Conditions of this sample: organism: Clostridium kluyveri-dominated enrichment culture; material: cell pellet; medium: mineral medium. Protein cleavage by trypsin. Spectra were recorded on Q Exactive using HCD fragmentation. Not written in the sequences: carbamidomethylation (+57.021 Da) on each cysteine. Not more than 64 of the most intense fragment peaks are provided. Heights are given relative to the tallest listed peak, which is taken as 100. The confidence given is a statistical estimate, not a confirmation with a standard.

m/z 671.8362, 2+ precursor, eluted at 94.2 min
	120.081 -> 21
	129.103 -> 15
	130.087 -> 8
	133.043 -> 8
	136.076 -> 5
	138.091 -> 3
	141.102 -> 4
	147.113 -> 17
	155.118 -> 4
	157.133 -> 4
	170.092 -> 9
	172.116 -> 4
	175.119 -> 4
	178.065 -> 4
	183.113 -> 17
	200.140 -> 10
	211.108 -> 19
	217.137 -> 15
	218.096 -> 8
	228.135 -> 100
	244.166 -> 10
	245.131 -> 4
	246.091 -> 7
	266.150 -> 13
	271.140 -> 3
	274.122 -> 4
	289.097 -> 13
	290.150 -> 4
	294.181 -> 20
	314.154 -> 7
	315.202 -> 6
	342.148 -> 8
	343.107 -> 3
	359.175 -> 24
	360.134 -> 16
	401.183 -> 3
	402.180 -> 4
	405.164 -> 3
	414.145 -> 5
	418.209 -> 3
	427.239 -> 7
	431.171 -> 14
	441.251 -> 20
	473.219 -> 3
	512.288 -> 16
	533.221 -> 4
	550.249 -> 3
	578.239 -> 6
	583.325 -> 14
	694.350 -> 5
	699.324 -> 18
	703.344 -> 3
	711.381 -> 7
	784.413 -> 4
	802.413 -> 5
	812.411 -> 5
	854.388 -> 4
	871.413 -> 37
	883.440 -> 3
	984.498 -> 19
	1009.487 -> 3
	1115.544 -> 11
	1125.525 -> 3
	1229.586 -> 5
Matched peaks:
- 147.113: y1
- 294.181: y2
- 441.251: y3
- 512.288: y4
- 583.325: y5
- 711.381: y6
- 871.413: y7
- 984.498: y8
- 1115.544: y9
- 1229.586: y10
- 228.135: b2
- 359.175: b3
- 129.103: y1-H2O
- 130.087: y1-NH3
- 854.388: y7-NH3
- 211.108: b2-NH3
- 342.148: b3-NH3
- 200.140: a2
- 217.137: int. MI-CO
- 218.096: int. NM-CO
- 245.131: int. MI
- 246.091: int. NM
- 271.140: int. QAA
- 274.122: int. IC
- 289.097: int. CQ
- 290.150: int. AAF
- 360.134: int. CQA
- 402.180: int. ICQ
- 405.164: int. MIC
- 418.209: int. QAAF
- 431.171: int. CQAA
- 473.219: int. ICQA
- 533.221: int. MICQ
- 120.081: immonium F
- 133.043: immonium C(cam)
Candidate: INMICQAAFFK
Confidence in the match: near certain
Explained intensity: 74%; Bond coverage: 10 of 10; Measured neutral mass: 1341.658 Da